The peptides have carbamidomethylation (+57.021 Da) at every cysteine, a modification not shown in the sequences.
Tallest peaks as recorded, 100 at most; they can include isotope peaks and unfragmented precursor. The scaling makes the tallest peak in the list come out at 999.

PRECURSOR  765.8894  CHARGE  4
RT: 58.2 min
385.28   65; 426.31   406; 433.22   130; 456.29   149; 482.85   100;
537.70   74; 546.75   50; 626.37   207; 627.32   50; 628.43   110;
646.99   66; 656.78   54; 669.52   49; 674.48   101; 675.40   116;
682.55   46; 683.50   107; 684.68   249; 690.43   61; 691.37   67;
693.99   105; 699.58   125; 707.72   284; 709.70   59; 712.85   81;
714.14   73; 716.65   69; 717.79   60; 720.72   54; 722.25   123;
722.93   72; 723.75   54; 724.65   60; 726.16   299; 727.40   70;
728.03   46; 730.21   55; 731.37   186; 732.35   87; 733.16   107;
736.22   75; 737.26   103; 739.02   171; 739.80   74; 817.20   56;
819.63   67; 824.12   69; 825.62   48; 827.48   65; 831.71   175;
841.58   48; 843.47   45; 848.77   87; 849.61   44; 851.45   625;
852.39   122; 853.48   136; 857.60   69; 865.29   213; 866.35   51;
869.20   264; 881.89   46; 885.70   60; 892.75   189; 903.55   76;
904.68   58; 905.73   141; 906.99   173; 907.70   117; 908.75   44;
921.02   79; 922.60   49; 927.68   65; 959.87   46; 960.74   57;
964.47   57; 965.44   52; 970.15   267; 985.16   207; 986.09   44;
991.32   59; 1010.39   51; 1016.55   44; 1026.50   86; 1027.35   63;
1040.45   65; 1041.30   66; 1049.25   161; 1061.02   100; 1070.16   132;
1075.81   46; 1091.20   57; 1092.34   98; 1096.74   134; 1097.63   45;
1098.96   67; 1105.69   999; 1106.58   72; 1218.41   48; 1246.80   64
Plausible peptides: unknown
Precursor neutral mass: 3059.528 Da

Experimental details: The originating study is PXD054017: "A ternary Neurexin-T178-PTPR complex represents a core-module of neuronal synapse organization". The study covers Mus musculus and Rattus norvegicus. Sample conditions: material: brain membrane fraction; treatment: affinity purification with anti-NXPH1; method: Orbitrap Elite, CID top10. Enzyme: trypsin. Fragmentation was done with CID. Expect fragment mass errors of up to 0.5 m/z.